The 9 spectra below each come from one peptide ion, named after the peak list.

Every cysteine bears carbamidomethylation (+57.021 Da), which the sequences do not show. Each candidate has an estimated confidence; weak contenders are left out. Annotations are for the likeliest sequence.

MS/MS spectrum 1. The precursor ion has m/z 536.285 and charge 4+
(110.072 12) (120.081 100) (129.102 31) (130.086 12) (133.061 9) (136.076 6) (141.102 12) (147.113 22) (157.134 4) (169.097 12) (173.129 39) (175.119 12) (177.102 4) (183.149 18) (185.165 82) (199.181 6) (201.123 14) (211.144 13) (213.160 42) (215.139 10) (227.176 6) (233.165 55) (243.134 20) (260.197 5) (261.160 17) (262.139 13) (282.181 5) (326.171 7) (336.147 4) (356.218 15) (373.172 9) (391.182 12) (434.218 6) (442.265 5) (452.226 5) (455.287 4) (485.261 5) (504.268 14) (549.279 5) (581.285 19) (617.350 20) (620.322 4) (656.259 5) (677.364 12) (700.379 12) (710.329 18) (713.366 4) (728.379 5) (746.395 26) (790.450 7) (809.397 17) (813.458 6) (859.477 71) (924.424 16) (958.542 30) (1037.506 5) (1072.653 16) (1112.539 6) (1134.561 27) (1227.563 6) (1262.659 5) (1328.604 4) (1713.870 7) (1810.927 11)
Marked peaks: 175.119 y1 +R; 434.218 y3 +MQ; 581.285 y4 +F; 710.329 y5 +E; 809.397 y6 +V; 924.424 y7 +D; 1037.506 y8 +L; 1134.561 y9 +P; 1262.659 y10 +K; 1713.870 y15; 1810.927 y16 +P; 261.160 b2 +FI; 233.165 a2; 282.181 internal IAP; 326.171 internal PLD; 549.279 internal PSGHGL; 110.072 immonium H; 120.081 immonium F
Possible identities:
1) FIAPSGHGLKPLDVEFMQR (confidence 0.99)
Matched intensity: 33%
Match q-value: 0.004
Specificity: one end was not made by the enzyme

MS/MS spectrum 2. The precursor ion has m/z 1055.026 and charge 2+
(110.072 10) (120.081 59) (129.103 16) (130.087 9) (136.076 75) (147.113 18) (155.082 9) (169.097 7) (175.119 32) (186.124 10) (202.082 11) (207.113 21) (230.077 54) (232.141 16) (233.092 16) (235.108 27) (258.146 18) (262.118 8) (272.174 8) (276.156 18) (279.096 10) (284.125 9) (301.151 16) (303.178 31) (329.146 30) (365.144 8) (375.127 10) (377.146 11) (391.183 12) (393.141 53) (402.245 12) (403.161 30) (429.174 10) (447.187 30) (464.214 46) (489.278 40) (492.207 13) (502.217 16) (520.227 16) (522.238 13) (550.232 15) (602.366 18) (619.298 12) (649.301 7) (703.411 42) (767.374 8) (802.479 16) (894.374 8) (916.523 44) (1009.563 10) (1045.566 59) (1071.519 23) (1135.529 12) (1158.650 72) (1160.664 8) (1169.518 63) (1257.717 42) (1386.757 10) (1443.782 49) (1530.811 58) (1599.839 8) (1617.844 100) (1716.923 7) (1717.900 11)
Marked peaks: 175.119 y1 +R; 232.141 y2 +G; 303.178 y3 +A; 402.245 y4 +V; 489.278 y5 +S; 602.366 y6 +L; 703.411 y7 +T; 802.479 y8 +V; 916.523 y9 +N; 1045.566 y10 +E; 1158.650 y11 +L; 1257.717 y12 +V; 1386.757 y13 +E; 1443.782 y14 +G; 1530.811 y15 +S; 1617.844 y16 +S; 1716.923 y17 +V; 279.096 b2 +YN(+0.98); 393.141 b3 +N; 492.207 b4 +V; 1599.839 y16-18; 375.127 b3-18; 365.144 a3; 464.214 a4; 202.082 internal N(+0.98)N-28; 230.077 internal N(+0.98)N; 258.146 internal SVA; 301.151 internal NVS; 329.146 internal N(+0.98)NV; 136.076 immonium Y; 1717.900 y17 isotope
Possible identities:
1) YN(+0.98)NVSSGEVLENVTLSVAGR (confidence 0.90)
2) YNN(+0.98)VSSGEVLENVTLSVAGR (confidence 0.10)
Localization is not certain.
Matched intensity: 65%

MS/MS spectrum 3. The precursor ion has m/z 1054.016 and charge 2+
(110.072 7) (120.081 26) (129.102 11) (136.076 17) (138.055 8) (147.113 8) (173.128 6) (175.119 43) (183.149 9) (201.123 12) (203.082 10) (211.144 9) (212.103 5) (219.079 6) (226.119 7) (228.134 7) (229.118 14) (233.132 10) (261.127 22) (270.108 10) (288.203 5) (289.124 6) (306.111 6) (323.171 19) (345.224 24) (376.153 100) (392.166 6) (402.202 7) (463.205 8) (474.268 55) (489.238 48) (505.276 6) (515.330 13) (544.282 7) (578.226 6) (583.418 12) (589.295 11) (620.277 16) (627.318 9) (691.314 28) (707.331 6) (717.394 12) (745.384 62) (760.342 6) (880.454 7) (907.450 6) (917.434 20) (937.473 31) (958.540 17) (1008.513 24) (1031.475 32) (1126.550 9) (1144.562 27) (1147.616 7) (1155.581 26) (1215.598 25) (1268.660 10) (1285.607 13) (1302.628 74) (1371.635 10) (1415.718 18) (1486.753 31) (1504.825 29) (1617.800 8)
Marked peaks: 175.119 y1 +R; 288.203 y2 +I; 345.224 y3 +G; 474.268 y4 +E; 589.295 y5 +D; 745.384 y7 +GV; 917.434 y9 +GD; 1031.475 y10 +N; 1144.562 y11 +L; 1215.598 y12 +A; 1302.628 y13 +S; 1415.718 y14 +I; 1486.753 y15 +A; 1617.800 y16 +M; 229.118 b2 +DI; 376.153 b3 +M(+15.99); 489.238 b4 +L; 620.277 b5 +M; 691.314 b6 +A; 1126.550 y11-18; 1285.607 y13-17; 627.318 b6-64; 201.123 a2; 203.082 internal MA; 228.134 internal LN; 233.132 internal IM(+15.99)-28; 261.127 internal IM(+15.99); 392.166 internal M(+15.99)LM; 463.205 internal M(+15.99)LMA
Possible identities:
1) DIM(+15.99)LMAISALNGDGVDEGIR isolated at M+1 (confidence 0.99)
Matched intensity: 65%
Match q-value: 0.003

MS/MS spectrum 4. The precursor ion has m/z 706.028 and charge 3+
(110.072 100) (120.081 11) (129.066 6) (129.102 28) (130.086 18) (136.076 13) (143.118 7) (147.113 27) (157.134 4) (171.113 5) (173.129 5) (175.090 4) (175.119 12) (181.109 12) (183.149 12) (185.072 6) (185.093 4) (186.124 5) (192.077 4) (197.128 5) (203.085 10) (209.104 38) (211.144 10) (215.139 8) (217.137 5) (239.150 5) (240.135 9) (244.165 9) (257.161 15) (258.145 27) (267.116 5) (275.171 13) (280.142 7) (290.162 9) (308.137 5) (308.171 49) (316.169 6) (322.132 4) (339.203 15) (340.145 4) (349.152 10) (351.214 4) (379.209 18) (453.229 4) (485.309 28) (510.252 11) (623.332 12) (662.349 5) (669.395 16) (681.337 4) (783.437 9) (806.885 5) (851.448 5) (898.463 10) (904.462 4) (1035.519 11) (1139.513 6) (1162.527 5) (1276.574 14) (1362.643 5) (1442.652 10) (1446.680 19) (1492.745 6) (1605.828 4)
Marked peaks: 147.113 y1 +K; 275.171 y2 +Q; 485.309 y4 +PL; 669.395 y6 +PS; 783.437 y7 +N; 898.463 y8 +D; 1035.519 y9 +H; 1492.745 y13; 1605.828 y14 +L; 904.462 y16^2 +AM; 171.113 b2 +VA; 308.171 b3 +H; 379.209 b4 +A; 510.252 b5 +M; 623.332 b6 +L; 851.448 b8 +LD; 1446.680 b13; 129.102 y1-18; 130.086 y1-17; 257.161 y2-18; 258.145 y2-17; 1362.643 y12-17; 290.162 b3-18; 806.885 b15-18^2; 143.118 a2; 351.214 a4; 175.090 internal AM-28; 181.109 internal AH-28; 183.149 internal PL-28; 185.093 internal PS; 203.085 internal AM; 209.104 internal AH; 211.144 internal PL; 280.142 internal AHA; 316.169 internal AML; 339.203 internal PLQ; 340.145 internal HAM; 453.229 internal HAML; 110.072 immonium H
Possible identities:
1) VAHAMLLDQTHDNPSPLQK isolated at M+1 (confidence 0.99)
Matched intensity: 77%
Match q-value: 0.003

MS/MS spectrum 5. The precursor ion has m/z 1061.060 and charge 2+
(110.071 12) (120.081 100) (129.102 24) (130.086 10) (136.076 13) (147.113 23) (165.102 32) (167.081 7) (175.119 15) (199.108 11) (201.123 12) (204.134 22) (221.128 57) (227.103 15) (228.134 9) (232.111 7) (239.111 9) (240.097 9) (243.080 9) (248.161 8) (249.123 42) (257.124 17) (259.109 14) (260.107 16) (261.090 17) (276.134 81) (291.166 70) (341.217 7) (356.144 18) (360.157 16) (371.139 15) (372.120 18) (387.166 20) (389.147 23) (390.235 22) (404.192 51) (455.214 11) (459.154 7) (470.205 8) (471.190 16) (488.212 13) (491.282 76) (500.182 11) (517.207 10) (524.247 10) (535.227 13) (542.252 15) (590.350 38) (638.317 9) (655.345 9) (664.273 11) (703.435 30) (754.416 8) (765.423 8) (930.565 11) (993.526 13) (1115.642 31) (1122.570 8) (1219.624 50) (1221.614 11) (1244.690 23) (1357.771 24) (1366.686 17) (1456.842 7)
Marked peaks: 147.113 y1 +K; 204.134 y2 +G; 291.166 y3 +S; 390.235 y4 +V; 491.282 y5 +T; 590.350 y6 +V; 703.435 y7 +L; 930.565 y9 +NI; 1115.642 y11 +GQ; 1244.690 y12 +E; 1357.771 y13 +L; 1456.842 y14 +V; 276.134 b2 +FQ; 404.192 b3 +Q; 664.273 b5 +ME; 129.102 y1-18; 130.086 y1-17; 259.109 b2-17; 387.166 b3-17; 201.123 internal VT; 228.134 internal NI; 232.111 internal QM-28; 243.080 internal ME-18; 257.124 internal QQ; 260.107 internal QM; 261.090 internal ME; 341.217 internal NIL; 360.157 internal MEV; 371.139 internal QME-18; 389.147 internal QME; 488.212 internal QMEV; 517.207 internal QQME; 120.081 immonium F
Possible identities:
1) FQQMEVLEGQNILVTVSGK isolated at M+1 (confidence 0.99)
Matched intensity: 64%
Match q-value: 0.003

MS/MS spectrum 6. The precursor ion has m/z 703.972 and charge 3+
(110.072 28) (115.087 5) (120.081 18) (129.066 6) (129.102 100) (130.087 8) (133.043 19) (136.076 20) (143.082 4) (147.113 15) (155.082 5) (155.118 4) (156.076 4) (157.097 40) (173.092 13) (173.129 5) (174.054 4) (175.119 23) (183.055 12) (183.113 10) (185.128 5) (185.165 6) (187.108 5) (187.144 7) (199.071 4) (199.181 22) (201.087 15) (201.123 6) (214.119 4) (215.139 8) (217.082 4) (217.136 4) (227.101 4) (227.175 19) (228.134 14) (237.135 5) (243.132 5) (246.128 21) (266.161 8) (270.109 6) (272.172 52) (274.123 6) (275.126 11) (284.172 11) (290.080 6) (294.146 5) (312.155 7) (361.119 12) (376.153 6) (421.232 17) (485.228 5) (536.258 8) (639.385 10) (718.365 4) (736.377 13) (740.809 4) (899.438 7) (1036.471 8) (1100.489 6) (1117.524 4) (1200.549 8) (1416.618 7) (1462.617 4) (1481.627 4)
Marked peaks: 147.113 y1 +K; 284.172 y2 +H; 421.232 y3 +H; 536.258 y4 +D; 736.377 y6 +SL; 899.438 y7 +Y; 740.809 y11^2; 157.097 b2 +GV; 228.134 b3 +A; 130.087 y1-17; 266.161 y2-18; 718.365 y6-18; 1100.489 y8-17; 1200.549 y9-64; 1416.618 y11-64; 1462.617 y11-18; 129.102 a2; 173.092 internal AE-28; 173.129 internal LS-28; 183.113 internal LS-18; 199.071 internal SE-18; 201.087 internal AE; 201.123 internal LS; 217.082 internal SE; 246.128 internal CL-28; 274.123 internal CL; 275.126 internal HH; 290.080 internal EC; 361.119 internal AEC; 110.072 immonium H; 133.043 immonium C(cam); 136.076 immonium Y
Possible identities:
1) GVAECLSEM(+15.99)W(+31.99)YSLDHHK (confidence 0.90)
Matched intensity: 61%
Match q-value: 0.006

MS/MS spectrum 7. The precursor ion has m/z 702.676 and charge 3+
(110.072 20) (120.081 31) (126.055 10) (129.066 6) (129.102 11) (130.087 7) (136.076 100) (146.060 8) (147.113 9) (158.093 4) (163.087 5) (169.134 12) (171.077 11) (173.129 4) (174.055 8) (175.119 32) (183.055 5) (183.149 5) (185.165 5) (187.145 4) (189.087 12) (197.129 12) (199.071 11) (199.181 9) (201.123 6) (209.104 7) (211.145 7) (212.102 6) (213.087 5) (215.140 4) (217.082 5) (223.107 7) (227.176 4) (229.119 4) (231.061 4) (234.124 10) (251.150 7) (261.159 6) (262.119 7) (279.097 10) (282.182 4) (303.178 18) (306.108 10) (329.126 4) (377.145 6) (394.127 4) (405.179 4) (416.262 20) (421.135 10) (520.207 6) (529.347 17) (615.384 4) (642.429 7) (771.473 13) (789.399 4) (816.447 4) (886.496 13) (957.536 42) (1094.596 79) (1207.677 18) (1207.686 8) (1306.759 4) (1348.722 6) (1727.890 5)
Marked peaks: 175.119 y1 +R; 303.178 y3 +GA; 416.262 y4 +I; 529.347 y5 +L; 642.429 y6 +I; 771.473 y7 +E; 886.496 y8 +D; 957.536 y9 +A; 1094.596 y10 +H; 1207.677 y11 +I; 1306.759 y12 +V; 217.082 b2 +ES; 158.093 y1-17; 199.071 b2-18; 189.087 a2; 129.066 internal GA; 199.181 internal IL-28; 209.104 internal HA; 227.176 internal IL; 231.061 internal DD; 251.150 internal IH; 279.097 internal YD; 306.108 internal DW(+3.99); 394.127 internal YDD; 405.179 internal DW(+3.99)V; 421.135 internal DDW(+3.99); 520.207 internal DDW(+3.99)V; 110.072 immonium H; 136.076 immonium Y
Possible identities:
1) ESYDDW(+3.99)VIHADEILIGAR (confidence 0.85)
2) anything else (confidence 0.15)
Matched intensity: 66%
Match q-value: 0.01

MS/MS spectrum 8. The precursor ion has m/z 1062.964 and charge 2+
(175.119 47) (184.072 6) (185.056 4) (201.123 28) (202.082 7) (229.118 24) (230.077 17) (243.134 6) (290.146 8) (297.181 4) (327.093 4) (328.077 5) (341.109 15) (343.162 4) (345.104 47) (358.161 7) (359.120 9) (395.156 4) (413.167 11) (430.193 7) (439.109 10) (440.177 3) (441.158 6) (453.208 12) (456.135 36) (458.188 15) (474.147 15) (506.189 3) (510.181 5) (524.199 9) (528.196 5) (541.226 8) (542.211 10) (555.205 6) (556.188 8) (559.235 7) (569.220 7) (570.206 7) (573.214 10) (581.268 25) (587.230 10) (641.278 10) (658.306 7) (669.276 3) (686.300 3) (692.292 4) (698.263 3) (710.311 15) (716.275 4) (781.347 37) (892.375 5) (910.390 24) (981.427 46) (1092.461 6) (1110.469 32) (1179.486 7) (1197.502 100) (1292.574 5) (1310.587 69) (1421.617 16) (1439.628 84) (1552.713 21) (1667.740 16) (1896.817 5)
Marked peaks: 175.119 y1 +R; 290.146 y2 +D; 453.208 y3 +Y; 581.268 y4 +Q; 710.311 y5 +E; 781.347 y6 +A; 910.390 y7 +E; 981.427 y8 +A; 1110.469 y9 +E; 1197.502 y10 +S; 1310.587 y11 +L; 1439.628 y12 +E; 1552.713 y13 +I; 1667.740 y14 +D; 1896.817 y16 +NN(+0.98); 229.118 b2 +VE; 343.162 b3 +N; 458.188 b4 +N(+0.98); 573.214 b5 +D; 686.300 b6 +I; 892.375 y7-18; 1092.461 y9-18; 1179.486 y10-18; 1292.574 y11-18; 1421.617 y12-18; 440.177 b4-18; 441.158 b4-17; 555.205 b5-18; 556.188 b5-17; 669.276 b6-17; 201.123 a2; 430.193 a4; 658.306 a6; 202.082 internal NN(+0.98)-28; 230.077 internal NN(+0.98); 243.134 internal IE; 341.109 internal ENN(+0.98)-18; 345.104 internal NN(+0.98)D; 358.161 internal DIE; 359.120 internal ENN(+0.98); 474.147 internal ENN(+0.98)D
Possible identities:
1) VENN(+0.98)DIELSEAEAEQYDR (confidence 0.95)
Matched intensity: 83%

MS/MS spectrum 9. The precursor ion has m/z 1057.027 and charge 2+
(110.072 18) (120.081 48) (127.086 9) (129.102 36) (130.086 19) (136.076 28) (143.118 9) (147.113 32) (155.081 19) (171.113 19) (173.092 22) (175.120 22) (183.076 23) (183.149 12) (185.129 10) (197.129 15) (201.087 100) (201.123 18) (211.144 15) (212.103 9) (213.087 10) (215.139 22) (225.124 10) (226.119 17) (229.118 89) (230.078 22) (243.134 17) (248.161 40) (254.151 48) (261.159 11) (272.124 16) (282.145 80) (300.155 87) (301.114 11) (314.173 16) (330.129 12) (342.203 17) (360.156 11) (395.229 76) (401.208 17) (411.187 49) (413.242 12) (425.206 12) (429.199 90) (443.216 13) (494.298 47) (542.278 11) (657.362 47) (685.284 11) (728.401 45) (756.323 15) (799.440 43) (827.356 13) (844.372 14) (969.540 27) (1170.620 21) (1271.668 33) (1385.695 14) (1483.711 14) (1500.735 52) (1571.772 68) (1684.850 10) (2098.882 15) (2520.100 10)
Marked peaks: 147.113 y1 +K; 248.161 y2 +T; 395.229 y3 +F; 494.298 y4 +V; 657.362 y5 +Y; 728.401 y6 +A; 799.440 y7 +A; 969.540 y9 +GL; 1170.620 y11 +NS; 1271.668 y12 +T; 1500.735 y14 +N(+0.98)N; 1571.772 y15 +A; 1684.850 y16 +I; 201.087 b2 +EA; 300.155 b3 +V; 429.199 b4 +E; 542.278 b5 +I; 129.102 y1-18; 130.086 y1-17; 1483.711 y14-17; 183.076 b2-18; 282.145 b3-18; 411.187 b4-18; 173.092 a2; 401.208 a4; 143.118 internal AV-28; 171.113 internal AV; 185.129 internal IA; 201.123 internal VE-28; 215.139 internal EI-28; 225.124 internal EI-18; 229.118 internal VE; 230.078 internal N(+0.98)N; 243.134 internal EI; 301.114 internal AN(+0.98)N; 314.173 internal EIA; 342.203 internal VEI; 360.156 internal TNSG; 413.242 internal AVEI; 120.081 immonium F; 136.076 immonium Y
Possible identities:
1) EAVEIAN(+0.98)NTNSGLAAYVFTK (confidence 0.90)
2) EAVEIANN(+0.98)TNSGLAAYVFTK (confidence 0.10)
Localization is not certain.
Matched intensity: 80%
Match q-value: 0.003

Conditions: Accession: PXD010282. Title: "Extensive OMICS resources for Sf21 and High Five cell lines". Species in the dataset: Spodoptera frugiperda and Trichoplusia ni. Cleaved with trypsin. These are deconvoluted peaks, so an ion of higher charge, the precursor included, can appear at its 1+ m/z.